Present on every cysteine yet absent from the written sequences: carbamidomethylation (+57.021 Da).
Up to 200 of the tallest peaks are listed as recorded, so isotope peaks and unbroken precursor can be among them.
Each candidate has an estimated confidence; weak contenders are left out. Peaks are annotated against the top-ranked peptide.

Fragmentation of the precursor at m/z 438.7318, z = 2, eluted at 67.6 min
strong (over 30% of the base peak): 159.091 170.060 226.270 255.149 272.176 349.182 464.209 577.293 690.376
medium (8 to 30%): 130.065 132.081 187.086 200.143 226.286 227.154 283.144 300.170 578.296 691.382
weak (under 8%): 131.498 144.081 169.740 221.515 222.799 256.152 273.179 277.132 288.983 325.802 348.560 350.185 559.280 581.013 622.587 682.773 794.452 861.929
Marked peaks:
- 349.182: y3 +SSR
- 464.209: y4 +N[Deamidated]
- 577.293: y5 +I
- 690.376: y6 +L
- 300.170: b2 +WL
- 559.280: y5-H2O
- 272.176: a2
- 159.091: immonium W
- 273.179: a2 isotope
- 350.185: y3 isotope
- 578.296: y5 isotope
- 691.382: y6 isotope
Proposed peptides: {"WLIN[Deamidated]SSR": "99%"}
Formula: C39H61N11O12
Monoisotopic mass: 875.4501 Da
Mass error: -1.2 ppm
Backbone bonds with an ion: 4 of 6
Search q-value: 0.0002
Protein match: Iron-sulfur cluster biosynthesis family (CHLRE_07g338350v5, A0A2K3DKE5)
Location: 494-500
Organism: Chlamydomonas reinhardtii
Stretches of unproven order: S5-R7

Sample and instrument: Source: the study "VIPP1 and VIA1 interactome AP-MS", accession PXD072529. The study covers Synechocystis sp. PCC 6803 and Chlamydomonas reinhardtii. Experimental condition: extract: co-immunoprecipitation eluate, in-gel trypsin digest. Digest: trypsin. These are HCD spectra.